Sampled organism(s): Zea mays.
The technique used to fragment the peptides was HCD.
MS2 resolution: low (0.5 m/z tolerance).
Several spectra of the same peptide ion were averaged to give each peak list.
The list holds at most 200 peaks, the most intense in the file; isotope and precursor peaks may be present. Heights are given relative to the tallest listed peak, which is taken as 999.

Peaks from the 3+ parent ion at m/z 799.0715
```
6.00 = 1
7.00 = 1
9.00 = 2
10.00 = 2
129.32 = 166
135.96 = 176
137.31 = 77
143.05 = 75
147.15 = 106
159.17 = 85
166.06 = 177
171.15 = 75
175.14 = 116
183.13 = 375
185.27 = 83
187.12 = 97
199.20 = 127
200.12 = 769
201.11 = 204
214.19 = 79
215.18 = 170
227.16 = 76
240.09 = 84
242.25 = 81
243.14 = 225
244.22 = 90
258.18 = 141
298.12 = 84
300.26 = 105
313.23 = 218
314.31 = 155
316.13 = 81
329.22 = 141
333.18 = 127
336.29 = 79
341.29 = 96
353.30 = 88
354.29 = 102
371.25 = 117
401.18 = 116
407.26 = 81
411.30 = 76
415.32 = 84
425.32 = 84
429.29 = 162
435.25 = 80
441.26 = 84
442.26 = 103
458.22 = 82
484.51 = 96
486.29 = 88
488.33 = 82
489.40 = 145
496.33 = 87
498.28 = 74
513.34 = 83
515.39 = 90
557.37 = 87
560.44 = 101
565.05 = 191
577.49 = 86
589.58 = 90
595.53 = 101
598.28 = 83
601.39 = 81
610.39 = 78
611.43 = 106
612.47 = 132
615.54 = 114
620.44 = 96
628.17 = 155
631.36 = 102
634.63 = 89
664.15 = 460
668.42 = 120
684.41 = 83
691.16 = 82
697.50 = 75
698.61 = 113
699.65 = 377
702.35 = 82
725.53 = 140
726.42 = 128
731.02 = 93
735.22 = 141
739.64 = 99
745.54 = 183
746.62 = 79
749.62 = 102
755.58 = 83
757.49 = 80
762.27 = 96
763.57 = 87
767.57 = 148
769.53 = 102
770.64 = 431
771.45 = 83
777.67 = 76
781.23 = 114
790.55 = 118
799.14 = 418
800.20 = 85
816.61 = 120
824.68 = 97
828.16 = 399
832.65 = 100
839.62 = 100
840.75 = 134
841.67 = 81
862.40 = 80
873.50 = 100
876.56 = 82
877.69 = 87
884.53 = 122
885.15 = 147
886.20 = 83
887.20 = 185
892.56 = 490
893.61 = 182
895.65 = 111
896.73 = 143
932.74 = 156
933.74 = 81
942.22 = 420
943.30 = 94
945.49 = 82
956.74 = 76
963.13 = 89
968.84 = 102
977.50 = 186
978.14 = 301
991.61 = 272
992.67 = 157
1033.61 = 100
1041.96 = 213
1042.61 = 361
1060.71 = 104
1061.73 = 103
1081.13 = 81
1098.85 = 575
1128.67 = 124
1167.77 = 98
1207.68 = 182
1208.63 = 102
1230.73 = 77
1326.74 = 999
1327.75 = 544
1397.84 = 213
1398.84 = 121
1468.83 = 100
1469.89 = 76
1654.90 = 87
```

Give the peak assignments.
175.14 y1 +R | 333.18 y3 +TG | 489.40 y5 +GV | 560.44 y6 +A | 631.36 y7 +A | 745.54 y8 +N | 892.56 y9 +F | 991.61 y10 +V | 1128.67 y11 +H | 565.05 y11++ | 615.54 y12++ +T | 1326.74 y13 +P | 664.15 y13++ | 1397.84 y14 +A | 699.65 y14++ | 1468.83 y15 +A | 735.22 y15++ | 770.64 y16++ +A | 1654.90 y17 +D | 828.16 y17++ | 884.53 y18++ +I | 942.22 y19++ +D | 977.50 y20++ +A | 1098.85 y22++ +LE | 200.12 b2 +AQ | 313.23 b3 +L | 442.26 b4 +E | 513.34 b5 +A | 634.63 b13++ | 214.19 y2-H2O | 215.18 y2-NH3 | 415.32 y4-NH3 | 183.13 b2-NH3 | 610.39 b6-H2O | 496.33 b5-NH3 or y10++ | 746.62 y8 iso1 | 893.61 y9 iso1 | 992.67 y10 iso1 | 1327.75 y13 iso1 | 1398.84 y14 iso1 | 1469.89 y15 iso1

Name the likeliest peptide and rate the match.
AQLEADIDAAAPTHVFNAAGVTGR, confident

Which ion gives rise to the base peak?
Identity of m/z 1326.74: y13 - the last 13 residues (PTHVFNAAGVTGR), charge 1+.

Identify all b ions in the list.
b2, b3, b4, b5 and b13.

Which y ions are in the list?
y1, y3, y5, y6, y7, y8, y9, y10, y11, y12, y13, y14, y15, y16, y17, y18, y19, y20 and y22.